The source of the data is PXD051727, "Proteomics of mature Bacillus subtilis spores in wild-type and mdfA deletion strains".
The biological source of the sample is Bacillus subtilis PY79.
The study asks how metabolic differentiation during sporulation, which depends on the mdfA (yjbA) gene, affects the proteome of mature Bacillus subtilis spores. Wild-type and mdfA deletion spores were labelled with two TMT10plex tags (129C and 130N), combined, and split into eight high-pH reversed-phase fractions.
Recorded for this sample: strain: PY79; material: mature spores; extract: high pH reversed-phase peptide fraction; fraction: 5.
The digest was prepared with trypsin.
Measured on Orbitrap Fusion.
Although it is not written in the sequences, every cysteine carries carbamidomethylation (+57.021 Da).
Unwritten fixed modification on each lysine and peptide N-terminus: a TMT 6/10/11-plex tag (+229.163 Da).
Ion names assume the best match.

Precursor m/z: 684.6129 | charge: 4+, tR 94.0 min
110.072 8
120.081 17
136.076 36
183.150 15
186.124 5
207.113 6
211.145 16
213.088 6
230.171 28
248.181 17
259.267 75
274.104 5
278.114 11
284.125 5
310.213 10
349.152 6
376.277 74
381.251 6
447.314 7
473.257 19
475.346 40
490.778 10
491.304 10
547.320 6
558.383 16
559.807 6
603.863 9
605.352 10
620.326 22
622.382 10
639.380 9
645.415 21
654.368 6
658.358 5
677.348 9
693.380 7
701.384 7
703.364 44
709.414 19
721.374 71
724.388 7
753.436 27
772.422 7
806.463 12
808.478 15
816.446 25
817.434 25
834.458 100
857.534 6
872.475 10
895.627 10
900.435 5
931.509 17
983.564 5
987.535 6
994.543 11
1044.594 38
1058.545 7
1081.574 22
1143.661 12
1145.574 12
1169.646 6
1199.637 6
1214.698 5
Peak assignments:
120.081 imm(F)
136.076 imm(Y)
183.150 LP-CO internal
211.145 LP internal
230.171 cleaved tag
274.104 SGE internal
278.114 YN internal
310.213 PLV internal
349.152 AYN internal
376.277 y1
381.251 PLVA internal
473.257 b2
475.346 y2
558.383 y3-CH4SO
605.352 y3-NH3
620.326 b3
622.382 y3
645.415 y4-CH4SO
658.358 PLVAYN internal
693.380 a4
703.364 b4-H2O
709.414 y4
721.374 b4
806.463 a5
808.478 y5-CH4SO
816.446 b5-H2O
817.434 b5-NH3
834.458 b5
872.475 y5
931.509 b6
994.543 y7-CH4SO
1044.594 b7
1058.545 y7
1081.574 y8-CH4SO
1143.661 b8
1145.574 y8
1214.698 b9
Suggested sequence: NEFTLPLVAYNVSGEYSM(+15.99)VK
Reliability: confident
Modified residues: oxidation on M18 | Theoretical neutral mass: 2734.4293 Da | Mass error: -2.5 ppm | Backbone bonds with an ion: 15 of 19 | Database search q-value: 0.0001 | Protein: Delta-aminolevulinic acid dehydratase (hemB, P30950) | Location: 262-281 | Measured neutral mass: 2734.422 Da